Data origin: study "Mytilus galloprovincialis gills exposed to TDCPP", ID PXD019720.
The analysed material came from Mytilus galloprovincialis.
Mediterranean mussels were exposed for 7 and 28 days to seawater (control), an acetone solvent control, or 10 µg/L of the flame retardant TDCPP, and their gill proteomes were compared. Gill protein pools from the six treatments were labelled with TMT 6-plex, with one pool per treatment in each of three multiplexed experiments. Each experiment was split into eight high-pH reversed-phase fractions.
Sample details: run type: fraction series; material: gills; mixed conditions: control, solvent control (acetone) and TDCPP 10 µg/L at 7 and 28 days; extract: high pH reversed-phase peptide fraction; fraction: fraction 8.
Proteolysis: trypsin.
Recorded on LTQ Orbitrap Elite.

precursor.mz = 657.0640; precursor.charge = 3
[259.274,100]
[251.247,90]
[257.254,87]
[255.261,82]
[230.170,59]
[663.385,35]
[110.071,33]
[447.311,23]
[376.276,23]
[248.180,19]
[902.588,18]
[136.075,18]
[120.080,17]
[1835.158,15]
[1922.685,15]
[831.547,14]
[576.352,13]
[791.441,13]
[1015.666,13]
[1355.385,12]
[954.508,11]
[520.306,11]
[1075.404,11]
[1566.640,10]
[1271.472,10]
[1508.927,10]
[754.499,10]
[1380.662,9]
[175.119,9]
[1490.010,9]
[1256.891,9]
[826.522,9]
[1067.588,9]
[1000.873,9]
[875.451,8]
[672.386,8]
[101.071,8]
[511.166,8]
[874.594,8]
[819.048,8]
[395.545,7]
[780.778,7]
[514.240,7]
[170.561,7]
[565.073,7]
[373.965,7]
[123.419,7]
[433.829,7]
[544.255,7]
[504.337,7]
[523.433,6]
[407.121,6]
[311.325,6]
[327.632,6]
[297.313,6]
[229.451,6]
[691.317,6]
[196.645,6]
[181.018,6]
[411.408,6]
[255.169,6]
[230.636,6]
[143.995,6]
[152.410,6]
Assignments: immonium Q = 101.07, immonium Y = 136.08, whole tag = 230.17, y1 = 376.28, y2 = 447.31, y3 = 576.35, y4 = 663.39, y5 = 791.44, b3 = 831.55, a4 = 874.59, b4 = 902.59, y6 = 954.51, b5 = 1015.67, y7 = 1067.59
Rank 1: [TMT6plex]-K[TMT6plex]MLALYQSEAK[TMT6plex] (99%)
PTMs: a TMT 6/10/11-plex tag on the N-terminus, a TMT 6/10/11-plex tag on K1 and a TMT 6/10/11-plex tag on K11 | Formula: C81[13C]12H156N17[15N]3O23S | Calculated mass: 1968.1687 Da | Precursor error: +0.8 ppm | Organism: Mytilus galloprovincialis | Stretches of unproven order: K1-L3